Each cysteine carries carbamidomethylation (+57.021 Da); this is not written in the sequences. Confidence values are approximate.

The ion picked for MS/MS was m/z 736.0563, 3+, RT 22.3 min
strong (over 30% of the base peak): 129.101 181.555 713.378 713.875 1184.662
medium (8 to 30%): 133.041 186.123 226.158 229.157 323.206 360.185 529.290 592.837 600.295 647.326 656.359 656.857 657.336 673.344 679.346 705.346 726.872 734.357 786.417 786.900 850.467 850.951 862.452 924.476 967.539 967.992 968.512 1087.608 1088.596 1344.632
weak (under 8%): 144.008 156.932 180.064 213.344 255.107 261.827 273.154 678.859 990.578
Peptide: SGKSFKAGVCPPKKSAQCLR
Confidence in the match: 90%
Formula: C94H160N30O27S2
Precursor mass error: -1.8 ppm
Explained intensity: 49%
Backbone bonds with an ion: 9 of 19
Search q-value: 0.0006
From protein: Antileukoproteinase (SLPI, P03973)
Organism: Homo sapiens
Measured neutral mass: 2205.147 Da
Assignments: {"y5": 647.326, "y6": 734.357, "y7": 862.452, "y9": 1087.608, "y10": 1184.662, "y10++": 592.837, "y14++": 786.417, "y15++": 850.467, "b3": 273.154, "b4": 360.185, "y12-H2O++": 713.378, "y12-NH3++": 713.875, "b12-NH3++": 600.295, "int(GK)": 186.123, "int(PPK)": 323.206}

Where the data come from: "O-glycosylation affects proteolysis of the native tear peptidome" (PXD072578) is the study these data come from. The specimen is from Homo sapiens. Sample details: material: tear fluid; extract: endogenous peptides (10 kDa filtrate). Measurement was carried out with no protease digestion. Acquisition details: instrument Orbitrap Eclipse, fragmentation HCD.